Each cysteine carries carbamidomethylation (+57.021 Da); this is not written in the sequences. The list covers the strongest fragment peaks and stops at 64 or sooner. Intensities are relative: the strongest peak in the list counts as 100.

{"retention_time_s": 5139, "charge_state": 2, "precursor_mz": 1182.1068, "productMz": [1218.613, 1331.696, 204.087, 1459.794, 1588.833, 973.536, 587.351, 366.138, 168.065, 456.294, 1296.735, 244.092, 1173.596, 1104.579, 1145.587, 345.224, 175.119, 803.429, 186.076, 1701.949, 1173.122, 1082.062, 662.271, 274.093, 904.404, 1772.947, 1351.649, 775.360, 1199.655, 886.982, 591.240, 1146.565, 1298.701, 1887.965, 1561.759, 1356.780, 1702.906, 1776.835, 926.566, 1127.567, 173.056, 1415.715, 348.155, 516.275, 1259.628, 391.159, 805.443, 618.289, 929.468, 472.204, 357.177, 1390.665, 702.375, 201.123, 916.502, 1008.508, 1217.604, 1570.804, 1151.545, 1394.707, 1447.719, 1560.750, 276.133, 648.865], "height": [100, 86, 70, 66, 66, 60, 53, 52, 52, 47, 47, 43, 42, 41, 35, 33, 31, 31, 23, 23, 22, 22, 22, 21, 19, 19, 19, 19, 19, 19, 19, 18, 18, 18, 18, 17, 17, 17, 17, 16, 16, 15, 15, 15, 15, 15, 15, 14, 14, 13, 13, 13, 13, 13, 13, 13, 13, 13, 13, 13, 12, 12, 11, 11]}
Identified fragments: 175.119 [y1] | 244.092 [QD internal] | 276.133 [FQ internal] | 345.224 [y3] | 348.155 [b3] | 391.159 [FQD internal] | 587.351 [y5] | 591.240 [b5] | 662.271 [b6] | 702.375 [y6] | 775.360 [b7] | 803.429 [y7] | 886.982 [y16^2] | 904.404 [b8] | 916.502 [y8] | 973.536 [y9] | 1008.508 [y18^2] | 1082.062 [y19^2] | 1104.579 [y10] | 1127.567 [b10-H2O] | 1145.587 [b10] | 1146.565 [y20^2] | 1173.596 [precursor-NH3^2] | 1218.613 [y11] | 1259.628 [b11] | 1331.696 [y12] | 1390.665 [b12] | 1459.794 [y13] | 1560.750 [b14] | 1561.759 [b14 M+1] | 1570.804 [y14-H2O] | 1588.833 [y14] | 1701.949 [y15] | 1772.947 [y16] | 1776.835 [b16] | 1887.965 [y17]
Match: AEFQDALEKLNMGITDLQ[+0.9840]GLR
How sure: 98%
Alternatives: none found
PTMs: deamidation on Q18 | Formula: C102H167N27O35S | Monoisotopic mass: 2362.1839 Da | Precursor mass error: +6.4 ppm | Share of listed intensity explained: 63% | Cleavages seen: 18 of 20 | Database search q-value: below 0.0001 | Observed mass: 2362.199 Da | Order not fixed by the main ion series: L17-Q18, G19-L20

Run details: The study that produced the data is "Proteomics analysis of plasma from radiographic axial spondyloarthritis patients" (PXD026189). The biological material was derived from Homo sapiens. Experimental condition: material: depleted plasma; treatment: adalimumab; clinical group: axial spondyloarthritis, non-responder. Proteolysis was carried out with trypsin. Instrument = Q Exactive HF.